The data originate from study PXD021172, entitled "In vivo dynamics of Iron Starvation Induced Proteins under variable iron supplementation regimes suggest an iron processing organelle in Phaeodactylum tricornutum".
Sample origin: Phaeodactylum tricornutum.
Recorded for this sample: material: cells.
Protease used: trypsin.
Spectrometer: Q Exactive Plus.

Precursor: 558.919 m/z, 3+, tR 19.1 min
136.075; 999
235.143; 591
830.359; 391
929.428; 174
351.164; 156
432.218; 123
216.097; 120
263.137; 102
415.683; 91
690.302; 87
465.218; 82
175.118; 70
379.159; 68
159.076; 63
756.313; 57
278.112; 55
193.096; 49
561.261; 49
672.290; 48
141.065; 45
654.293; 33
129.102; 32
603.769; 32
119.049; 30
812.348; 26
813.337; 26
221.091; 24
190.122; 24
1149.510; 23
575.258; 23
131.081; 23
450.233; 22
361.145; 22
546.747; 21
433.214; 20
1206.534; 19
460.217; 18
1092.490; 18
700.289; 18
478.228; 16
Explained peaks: {"175.12": "y1", "432.22": "y4", "561.26": "y5", "690.30": "y6", "221.09": "b1", "478.23": "b4", "672.29": "y6-H2O", "460.22": "b4-H2O", "193.10": "a1", "450.23": "a4", "216.10": "internal TGG", "278.11": "internal GGY", "379.16": "internal TGGY", "136.08": "immonium Y"}
Best match: (cam)-YVTGGYVGMEEAGER 0.20 or YVTGGYVGM(cam)EEAGER 0.10 or other 0.70
Positional isomers that this scan does not fully resolve.
Measured neutral mass: 1673.735 Da